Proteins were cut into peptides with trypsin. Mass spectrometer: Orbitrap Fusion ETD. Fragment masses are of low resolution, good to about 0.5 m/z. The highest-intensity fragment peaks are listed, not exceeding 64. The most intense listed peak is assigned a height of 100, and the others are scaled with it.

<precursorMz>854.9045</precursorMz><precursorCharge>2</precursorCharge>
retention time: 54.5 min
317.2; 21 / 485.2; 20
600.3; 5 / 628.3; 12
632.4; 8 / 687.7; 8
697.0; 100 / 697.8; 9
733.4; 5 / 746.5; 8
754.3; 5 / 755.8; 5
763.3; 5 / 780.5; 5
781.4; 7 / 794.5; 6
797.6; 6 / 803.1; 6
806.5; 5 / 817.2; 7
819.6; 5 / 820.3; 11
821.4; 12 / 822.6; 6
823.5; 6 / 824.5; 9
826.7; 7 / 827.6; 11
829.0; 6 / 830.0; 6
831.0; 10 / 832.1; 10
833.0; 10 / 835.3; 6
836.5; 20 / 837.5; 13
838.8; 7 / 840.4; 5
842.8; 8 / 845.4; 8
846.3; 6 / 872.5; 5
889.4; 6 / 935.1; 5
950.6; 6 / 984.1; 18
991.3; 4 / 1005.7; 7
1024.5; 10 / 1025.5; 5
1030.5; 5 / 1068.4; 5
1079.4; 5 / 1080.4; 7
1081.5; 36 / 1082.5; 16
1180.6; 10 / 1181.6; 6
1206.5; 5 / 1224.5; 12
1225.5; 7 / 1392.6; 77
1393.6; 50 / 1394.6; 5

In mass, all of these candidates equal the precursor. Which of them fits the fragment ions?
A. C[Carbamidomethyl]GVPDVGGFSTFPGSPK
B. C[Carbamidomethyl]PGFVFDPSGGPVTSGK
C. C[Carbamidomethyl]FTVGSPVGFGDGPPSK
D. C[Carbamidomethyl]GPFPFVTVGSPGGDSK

Choose A, C[Carbamidomethyl]GVPDVGGFSTFPGSPK. Matched b and y ions: 14 for A, 3 for B, 3 for C and 5 for D.

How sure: 0.99
Labelled peaks: [(485.2, "y5"), (632.4, "y6"), (733.4, "y7"), (820.3, "y8"), (1024.5, "y10"), (1081.5, "y11"), (1180.6, "y12"), (1392.6, "y14"), (697.0, "y14++"), (746.5, "y15++"), (317.2, "b3"), (628.3, "b6"), (889.4, "b9"), (1224.5, "b12"), (1206.5, "b12-H2O"), (600.3, "a6"), (1025.5, "y10 isotope"), (1082.5, "y11 isotope"), (1181.6, "y12 isotope"), (1225.5, "b12 isotope"), (1393.6, "y14 isotope")]